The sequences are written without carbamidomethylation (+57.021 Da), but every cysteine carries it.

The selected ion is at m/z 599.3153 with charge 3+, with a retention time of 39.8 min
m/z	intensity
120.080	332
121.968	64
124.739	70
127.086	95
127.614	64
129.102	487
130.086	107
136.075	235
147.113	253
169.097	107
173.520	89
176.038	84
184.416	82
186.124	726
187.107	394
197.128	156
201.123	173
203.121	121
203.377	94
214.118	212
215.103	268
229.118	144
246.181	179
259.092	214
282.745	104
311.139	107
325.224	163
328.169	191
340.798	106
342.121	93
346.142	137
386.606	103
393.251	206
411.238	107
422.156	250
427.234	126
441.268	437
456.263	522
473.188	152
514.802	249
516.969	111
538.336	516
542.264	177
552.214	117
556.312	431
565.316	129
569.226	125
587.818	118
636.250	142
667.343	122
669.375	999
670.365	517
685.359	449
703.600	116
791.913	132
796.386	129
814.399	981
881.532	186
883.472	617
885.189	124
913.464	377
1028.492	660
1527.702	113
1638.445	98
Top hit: NVKPVMVDVEEYFVK
Estimated probability: 99%
Close rivals: none in contention
Mods: none; Error: +0.8 ppm; Explained intensity: 75%; Cleavages seen: 11 of 14; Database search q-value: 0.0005; Observed mass: 1794.924 Da
Matched peaks:
y1	147.11
y2	246.18
y3	393.25
y3++	197.13
y4	556.31
y5	685.36
y6	814.40
y7	913.46
y8	1028.49
y13++	791.91
b2	214.12
b5	538.34
b6	669.38
b8	883.47
y1-H2O	129.10
y1-NH3	130.09
y5-H2O	667.34
y6-H2O	796.39
a2	186.12
internal VD-CO	187.11
internal VE-CO	201.12
internal VD	215.10
internal VE	229.12
internal EE	259.09
internal YF	311.14
internal VKP	325.22
internal PVM	328.17
internal MVD	346.14
internal EEY	422.16
internal PVMV	427.23
internal KPVM	456.26
internal DVEE	473.19
internal PVMVD	542.26
internal EEYF	569.23
imm(F)	120.08
imm(Y)	136.08

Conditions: Digestion protease: trypsin. Measurements were performed with Orbitrap Fusion as the instrument.